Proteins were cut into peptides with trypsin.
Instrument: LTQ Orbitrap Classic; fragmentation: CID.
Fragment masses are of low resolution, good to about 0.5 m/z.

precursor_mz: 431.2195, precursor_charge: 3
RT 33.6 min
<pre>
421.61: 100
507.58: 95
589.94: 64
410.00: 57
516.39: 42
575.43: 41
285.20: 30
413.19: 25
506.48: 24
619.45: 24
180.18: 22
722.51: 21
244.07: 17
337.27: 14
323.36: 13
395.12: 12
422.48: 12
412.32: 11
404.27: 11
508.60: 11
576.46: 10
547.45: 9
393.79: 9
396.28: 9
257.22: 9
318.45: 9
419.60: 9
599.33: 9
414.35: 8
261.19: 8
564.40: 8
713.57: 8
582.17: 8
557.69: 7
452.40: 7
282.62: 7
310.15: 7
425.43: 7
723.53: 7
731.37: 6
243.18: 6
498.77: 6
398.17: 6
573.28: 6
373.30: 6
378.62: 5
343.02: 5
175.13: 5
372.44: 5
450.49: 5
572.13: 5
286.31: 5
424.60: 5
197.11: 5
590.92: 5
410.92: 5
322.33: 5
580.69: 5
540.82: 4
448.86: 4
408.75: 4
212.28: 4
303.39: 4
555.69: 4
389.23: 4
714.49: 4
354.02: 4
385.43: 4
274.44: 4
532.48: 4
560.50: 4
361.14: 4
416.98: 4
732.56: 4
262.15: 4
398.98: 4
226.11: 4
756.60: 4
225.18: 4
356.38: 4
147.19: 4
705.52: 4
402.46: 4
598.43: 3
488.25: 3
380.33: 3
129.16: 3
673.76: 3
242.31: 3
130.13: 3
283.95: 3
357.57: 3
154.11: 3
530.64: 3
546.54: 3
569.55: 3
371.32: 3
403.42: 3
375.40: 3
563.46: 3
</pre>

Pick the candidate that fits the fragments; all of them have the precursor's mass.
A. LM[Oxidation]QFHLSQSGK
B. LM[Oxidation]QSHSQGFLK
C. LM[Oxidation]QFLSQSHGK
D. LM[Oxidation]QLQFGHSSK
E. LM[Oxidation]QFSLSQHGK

Choice A, LM[Oxidation]QFHLSQSGK.

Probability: 99%
Peak labels: 147.19: y1 +K, 619.45: y6, 516.39: y9²⁺ +QFH, 589.94: y10²⁺ +M[Oxidation], 261.19: b2 +LM[Oxidation], 389.23: b3 +Q, 337.27: b5²⁺ +FH, 393.79: b6²⁺ or y10³⁺